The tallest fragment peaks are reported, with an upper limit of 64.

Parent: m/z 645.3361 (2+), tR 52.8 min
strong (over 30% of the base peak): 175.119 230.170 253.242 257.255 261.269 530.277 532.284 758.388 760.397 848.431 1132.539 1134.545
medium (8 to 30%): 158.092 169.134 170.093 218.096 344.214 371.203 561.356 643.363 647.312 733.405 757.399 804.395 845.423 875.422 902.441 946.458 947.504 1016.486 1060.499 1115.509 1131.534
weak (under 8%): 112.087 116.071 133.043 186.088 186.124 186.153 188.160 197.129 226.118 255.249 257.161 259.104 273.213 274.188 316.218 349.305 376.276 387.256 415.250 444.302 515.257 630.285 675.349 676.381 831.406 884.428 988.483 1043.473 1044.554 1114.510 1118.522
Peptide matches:
  [TMT6plex]-NADLDSGNVR, 0.50
  [TMT6plex]-NADIDSGNVR, 0.50
Measured neutral mass: 1288.658 Da
Explained peaks, taking the likeliest candidate:
- 112.087: imm(R-17)
- 158.092: y1-17
- 175.119: y1
- 230.170: tag ion
- 257.161: y2-17
- 259.104: internal SGN
- 274.188: y2
- 316.218: a1
- 344.214: b1
- 371.203: y3-17
- 387.256: a2
- 415.250: b2
- 515.257: y5-17
- 530.277: b3
- 532.284: y5
- 630.285: y6-17
- 643.363: b4
- 647.312: y6
- 758.388: b5
- 760.397: y7
- 845.423: b6
- 875.422: y8
- 884.428: b7-18
- 902.441: b7
- 946.458: y9
- 1016.486: b8

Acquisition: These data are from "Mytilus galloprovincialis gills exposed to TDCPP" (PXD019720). The sample is from Mytilus galloprovincialis. Conditions of this sample: run type: fraction series; material: gills; mixed conditions: control, solvent control (acetone) and TDCPP 10 µg/L at 7 and 28 days; extract: high pH reversed-phase peptide fraction; fraction: fraction 1. The proteins were cleaved with trypsin. Note that the instrument was LTQ Orbitrap Elite.